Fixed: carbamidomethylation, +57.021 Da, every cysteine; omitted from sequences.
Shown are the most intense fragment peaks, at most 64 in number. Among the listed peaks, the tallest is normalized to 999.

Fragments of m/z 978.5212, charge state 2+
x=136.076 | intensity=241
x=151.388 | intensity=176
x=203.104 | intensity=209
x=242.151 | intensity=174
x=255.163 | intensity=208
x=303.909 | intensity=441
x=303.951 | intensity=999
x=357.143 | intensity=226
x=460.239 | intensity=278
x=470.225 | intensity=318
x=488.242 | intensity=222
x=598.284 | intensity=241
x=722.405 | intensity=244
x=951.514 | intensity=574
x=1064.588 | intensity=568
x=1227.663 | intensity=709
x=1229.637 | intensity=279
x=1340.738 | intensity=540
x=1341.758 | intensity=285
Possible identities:
- TESGLQIYLTQFESLVK (0.90)
Modifications: none
Monoisotopic mass: 1955.0252 Da
Precursor error: +1.4 ppm
Intensity explained: 66%
Bond coverage: 6 of 16
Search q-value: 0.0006
Protein: Endothelial protein C receptor (Procr, Q64695)
Residues: 81-97
Taxon: Mus musculus
Fragment ions: 1227.663 y10 | 951.514 y8 | 1064.588 y9 | 1340.738 y11 | 470.225 b5-H2O | 460.239 a5 | 722.405 y6 | 136.076 immonium Y | 598.284 b6-H2O | 357.143 b4-H2O | 488.242 b5 | 203.104 a2 | 242.151 LQ internal

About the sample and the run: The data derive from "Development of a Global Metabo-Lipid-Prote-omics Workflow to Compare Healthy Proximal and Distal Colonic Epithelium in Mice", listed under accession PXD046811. The sample derives from Mus musculus. Recorded for this sample: genotype: wild type; health: healthy. Digested with trypsin. Recorded with HCD fragmentation (instrument: Q Exactive HF-X).